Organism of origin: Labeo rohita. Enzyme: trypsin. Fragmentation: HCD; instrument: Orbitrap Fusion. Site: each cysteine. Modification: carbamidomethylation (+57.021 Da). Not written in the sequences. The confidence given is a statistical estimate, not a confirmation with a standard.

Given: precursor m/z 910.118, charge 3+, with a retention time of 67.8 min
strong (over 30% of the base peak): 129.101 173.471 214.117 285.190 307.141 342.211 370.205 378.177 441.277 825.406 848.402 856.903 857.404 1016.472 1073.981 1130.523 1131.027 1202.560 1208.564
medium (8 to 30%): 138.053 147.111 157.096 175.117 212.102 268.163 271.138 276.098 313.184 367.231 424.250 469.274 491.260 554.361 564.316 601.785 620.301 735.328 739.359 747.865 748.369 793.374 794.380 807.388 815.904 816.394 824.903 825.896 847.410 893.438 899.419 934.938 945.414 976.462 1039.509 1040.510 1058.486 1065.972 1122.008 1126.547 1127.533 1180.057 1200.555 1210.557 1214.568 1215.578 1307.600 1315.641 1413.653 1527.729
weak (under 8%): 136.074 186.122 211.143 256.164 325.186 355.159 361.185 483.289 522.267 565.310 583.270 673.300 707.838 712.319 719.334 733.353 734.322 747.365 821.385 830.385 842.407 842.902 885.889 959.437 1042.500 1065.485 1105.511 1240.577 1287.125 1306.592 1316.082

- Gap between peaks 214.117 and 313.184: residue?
  A difference of 99.067 is observed; it matches valine (V), residue mass 99.068.

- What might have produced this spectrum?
  VGGVGVIDYANRNPNPEQIDEIACK (prob. 99%)

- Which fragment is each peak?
  129.10 a2+ | 136.07 immonium Y | 147.11 y1+ | 157.10 b2+ | 186.12 a3+ | 212.10 internal-NP | 214.12 b3+ | 256.16 internal-VGV | 271.14 internal-GGVG | 285.19 a4+ | 307.14 y2+ | 313.18 b4+ | 342.21 a5+ | 355.16 internal-PEQ | 370.21 b5+ | 378.18 y3+ | 441.28 a6+ | 469.27 b6+ | 491.26 y4+ | 583.27 internal-PEQID | 601.79 y10++ | 620.30 y5+ | 735.33 y6+ | 842.41 y14++ | 842.90 y14++ 13C | 848.40 y7+ | 899.42 y15++ | 934.94 y16++ | 959.44 y8-NH3+ | 976.46 y8+ | 1016.47 y17++ | 1073.98 y18++ | 1105.51 y9+ | 1122.01 y19-NH3++ | 1130.52 y19++ | 1131.03 y19++ 13C | 1180.06 y20++ | 1202.56 y10+ | 1208.56 y21++ | 1413.65 y12+